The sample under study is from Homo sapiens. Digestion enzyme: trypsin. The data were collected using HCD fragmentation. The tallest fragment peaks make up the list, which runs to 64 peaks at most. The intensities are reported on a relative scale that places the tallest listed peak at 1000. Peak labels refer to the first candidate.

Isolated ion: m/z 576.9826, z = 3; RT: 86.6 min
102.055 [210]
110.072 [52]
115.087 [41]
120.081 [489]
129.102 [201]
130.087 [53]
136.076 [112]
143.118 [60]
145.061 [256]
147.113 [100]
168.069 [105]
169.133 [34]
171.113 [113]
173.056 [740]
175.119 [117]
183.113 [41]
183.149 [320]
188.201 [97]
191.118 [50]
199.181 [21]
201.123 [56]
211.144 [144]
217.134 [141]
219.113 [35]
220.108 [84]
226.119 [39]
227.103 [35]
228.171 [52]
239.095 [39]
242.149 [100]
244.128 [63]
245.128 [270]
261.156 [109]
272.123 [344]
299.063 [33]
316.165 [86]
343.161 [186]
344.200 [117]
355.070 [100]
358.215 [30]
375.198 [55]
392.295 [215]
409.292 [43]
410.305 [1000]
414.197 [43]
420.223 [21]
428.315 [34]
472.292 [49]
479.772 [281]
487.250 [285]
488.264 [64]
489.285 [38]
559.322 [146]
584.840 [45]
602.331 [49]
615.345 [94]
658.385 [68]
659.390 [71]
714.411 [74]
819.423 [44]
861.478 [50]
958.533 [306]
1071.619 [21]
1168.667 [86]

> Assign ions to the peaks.
y1 147.113; y2 261.156; y4 487.250; y4++ 244.128; y5 615.345; y6 714.411; y7 861.478; y8 958.533; y8++ 479.772; y9 1071.619; y10 1168.667; y10++ 584.840; b1 173.056; b2 272.123; b3 343.161; b4 414.197; y1-H2O 129.102; y1-NH3 130.087; a1 145.061; int VA-CO 143.118; int VA 171.113; int PL-CO 183.149; int AF-CO 191.118; int PL 211.144; int FP-CO 217.134; int AF 219.113; int PE 227.103; int VK 228.171; int VAA 242.149; int FP 245.128; int AFP 316.165; int PFVK 472.292; Imm-E 102.055; Imm-F 120.081

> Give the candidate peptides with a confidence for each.
[Carbamyl]-EVAAFPLPFVKPENK
Confidence: 99%

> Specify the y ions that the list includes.
y1, y2, y4, y5, y6, y7, y8, y9 and y10.

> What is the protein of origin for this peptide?
Glycine dehydrogenase (decarboxylating), mitochondrial (GLDC, P23378), residues 967 to 981.

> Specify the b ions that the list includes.
b1, b2, b3 and b4.

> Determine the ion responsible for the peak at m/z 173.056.
At m/z 173.056 the ion is b1, which denotes the first residue (E), charge 1+.